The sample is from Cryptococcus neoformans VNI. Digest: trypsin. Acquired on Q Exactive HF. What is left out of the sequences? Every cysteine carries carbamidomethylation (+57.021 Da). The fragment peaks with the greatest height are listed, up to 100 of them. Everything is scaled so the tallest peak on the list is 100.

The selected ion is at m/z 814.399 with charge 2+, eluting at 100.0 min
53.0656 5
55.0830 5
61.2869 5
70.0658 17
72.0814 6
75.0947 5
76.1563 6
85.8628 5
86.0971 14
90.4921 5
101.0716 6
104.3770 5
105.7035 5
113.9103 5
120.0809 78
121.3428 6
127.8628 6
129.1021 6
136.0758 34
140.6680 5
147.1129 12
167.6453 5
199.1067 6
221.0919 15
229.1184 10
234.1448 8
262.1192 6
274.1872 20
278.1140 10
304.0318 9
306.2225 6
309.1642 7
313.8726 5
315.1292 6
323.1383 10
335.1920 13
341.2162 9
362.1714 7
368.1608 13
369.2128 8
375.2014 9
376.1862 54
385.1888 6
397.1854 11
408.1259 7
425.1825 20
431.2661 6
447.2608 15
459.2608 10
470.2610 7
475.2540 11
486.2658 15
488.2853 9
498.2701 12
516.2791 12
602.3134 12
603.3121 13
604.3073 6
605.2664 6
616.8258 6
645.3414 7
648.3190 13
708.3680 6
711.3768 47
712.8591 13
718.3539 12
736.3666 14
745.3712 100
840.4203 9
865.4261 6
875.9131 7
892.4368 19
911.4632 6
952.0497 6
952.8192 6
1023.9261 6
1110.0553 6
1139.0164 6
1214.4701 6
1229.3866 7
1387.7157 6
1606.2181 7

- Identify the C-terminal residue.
  K, that is, lysine.

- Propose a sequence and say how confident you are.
  YGFGPTLFPPTDTSK
Conf.: 90%
Also possible: none close

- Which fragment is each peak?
  imm(P): 70.0658
imm(L/I): 86.0971
imm(F): 120.0809
y(1)-H2O: 129.1021
imm(Y): 136.0758
y(1): 147.1129
PT internal: 199.1067
b(2): 221.0919
y(2): 234.1448
GFG internal: 262.1192
y(3): 335.1920
b(3): 368.1608
GPTL internal: 369.2128
a(4): 397.1854
b(4): 425.1825
PTLF internal: 459.2608
y(11) 2+: 602.3134
b(6)-H2O: 605.2664
y(6): 648.3190
a(7): 708.3680
b(7)-H2O: 718.3539
b(7): 736.3666
y(7): 745.3712
b(8)-H2O: 865.4261
y(8): 892.4368

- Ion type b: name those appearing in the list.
  b2, b3, b4 and b7.